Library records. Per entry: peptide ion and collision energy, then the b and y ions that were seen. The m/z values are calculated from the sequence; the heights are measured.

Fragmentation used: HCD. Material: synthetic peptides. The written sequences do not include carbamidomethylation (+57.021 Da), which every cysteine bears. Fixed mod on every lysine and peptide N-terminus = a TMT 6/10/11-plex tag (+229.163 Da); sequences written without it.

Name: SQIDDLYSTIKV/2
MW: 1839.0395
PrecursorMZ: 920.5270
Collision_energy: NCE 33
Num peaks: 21
317.202 270 b1
445.261 430 b2
475.344 649 y2
558.345 300 b3
588.428 200 y3
673.372 709 b4
689.476 190 y4
776.508 390 y5
788.399 999 b5
861.988 969 b11^2+
901.483 330 b6
939.571 330 y6
1052.655 519 y7
1064.546 260 b7
1151.578 120 b8
1167.682 370 y8
1252.626 120 b9
1282.709 210 y9
1365.710 140 b10
1395.793 120 y10
1523.852 40 y11

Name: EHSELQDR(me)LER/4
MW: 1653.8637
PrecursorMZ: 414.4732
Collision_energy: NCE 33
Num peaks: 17
175.119 350 y1
209.126 30 y3^2+
248.639 679 b2^2+
292.156 250 b3^2+
294.185 480 y4^2+
304.162 120 y2
351.698 120 y5^2+
356.677 160 b4^2+
359.213 969 b1
415.728 320 y6^2+
417.246 150 y3
472.270 869 y7^2+
494.258 50 b10^3+
496.272 350 b2
536.791 500 y8^2+
580.307 999 y9^2+
712.346 60 b4

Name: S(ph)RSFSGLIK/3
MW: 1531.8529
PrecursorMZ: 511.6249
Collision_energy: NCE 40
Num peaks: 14
245.184 50 y2^2+
277.138 40 b2^2+
320.654 30 b3^2+
376.276 999 y1
397.169 30 b1
466.215 30 b6^2+
489.360 819 y2
522.758 70 b7^2+
568.853 50 y8^2+
602.444 120 y3
659.465 230 y4
746.497 150 y5
893.566 80 y6
980.598 60 y7

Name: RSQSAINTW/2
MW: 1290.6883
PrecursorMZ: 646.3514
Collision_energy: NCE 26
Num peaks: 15
205.097 140 y1
306.145 240 y2
344.701 10 b4^2+
380.219 60 b5^2+
386.271 40 b1
420.188 50 y3
436.761 140 b6^2+
493.783 539 b7^2+
544.307 999 b8^2+
601.362 40 b3
688.394 30 b4
759.431 100 b5
872.515 280 b6
986.558 300 b7
1087.606 140 b8

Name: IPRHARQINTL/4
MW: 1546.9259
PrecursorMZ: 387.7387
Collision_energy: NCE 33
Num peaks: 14
132.102 160 y1
233.150 50 y2
298.708 140 b3^2+
320.873 60 b6^3+
343.254 70 b1
363.559 330 b7^3+
367.237 40 b4^2+
401.254 190 b8^3+
402.756 20 b5^2+
439.268 999 b9^3+
472.951 80 b10^3+
480.806 50 b6^2+
601.378 30 b8^2+
658.399 60 b9^2+

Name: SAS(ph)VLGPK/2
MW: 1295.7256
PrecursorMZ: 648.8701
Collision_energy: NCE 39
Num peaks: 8
317.202 450 b1
376.276 629 y1
388.239 290 b2
473.328 709 y2
530.350 999 y3
643.434 470 y4
742.502 110 y5
767.390 50 b5

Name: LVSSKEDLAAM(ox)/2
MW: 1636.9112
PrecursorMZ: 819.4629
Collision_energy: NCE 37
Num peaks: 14
166.053 40 y1
237.090 30 y2
343.254 200 b1
442.323 120 b2
487.326 30 b5^2+
529.355 40 b3
551.847 70 b6^2+
609.361 999 b7^2+
616.387 20 b4
665.903 290 b8^2+
701.421 470 b9^2+
736.940 250 b10^2+
1196.603 10 y9
1217.714 20 b7

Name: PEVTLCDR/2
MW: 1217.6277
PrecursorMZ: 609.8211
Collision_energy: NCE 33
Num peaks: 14
175.119 999 y1
290.146 60 y2
327.223 10 b1
450.177 40 y3
456.266 270 b2
555.334 200 b3
563.261 40 y4
656.382 250 b4
664.308 100 y5
763.377 160 y6
769.466 180 b5
892.419 50 y7
929.496 50 b6
1044.523 340 b7

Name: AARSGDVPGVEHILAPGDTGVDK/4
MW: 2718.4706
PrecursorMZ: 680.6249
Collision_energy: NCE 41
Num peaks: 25
301.207 10 b1
376.276 280 y1
394.217 200 b6^2+
443.751 50 b7^2+
469.251 280 b12^3+
491.303 150 y2
506.946 20 b13^3+
509.274 40 y8^2+
520.788 200 b9^2+
570.322 260 b10^2+
590.371 40 y3
634.843 999 b11^2+
647.393 90 y4
703.373 200 b12^2+
748.440 80 y5
759.915 20 b13^2+
787.426 70 b6
863.467 20 y6
886.494 30 b7
920.489 40 y7
1017.541 90 y8
1040.569 20 b9
1088.578 20 y9
1139.637 10 b10
1268.680 50 b11

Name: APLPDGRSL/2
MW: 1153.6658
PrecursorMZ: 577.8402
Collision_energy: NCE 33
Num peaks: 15
132.102 20 y1
219.134 70 y2
301.207 729 b1
322.672 20 y6^2+
375.235 10 y3
398.260 40 b2
432.257 999 y4
468.777 160 b7^2+
511.344 330 b3
547.283 60 y5
608.397 10 b4
644.336 130 y6
723.424 480 b5
780.445 30 b6
854.473 400 y8

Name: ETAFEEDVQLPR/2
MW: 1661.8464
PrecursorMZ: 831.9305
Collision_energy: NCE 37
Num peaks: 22
175.119 130 y1
272.172 340 y2
359.213 440 b1
385.256 110 y3
460.260 260 b2
513.314 90 y4
531.298 290 b3
612.383 999 y5
678.366 300 b4
727.410 100 y6
807.409 280 b5
856.452 140 y7
936.451 140 b6
985.495 90 y8
1051.478 769 b7
1132.563 140 y9
1150.547 200 b8
1203.600 130 y10
1278.605 180 b9
1304.648 240 y11
1391.689 40 b10
1488.742 60 b11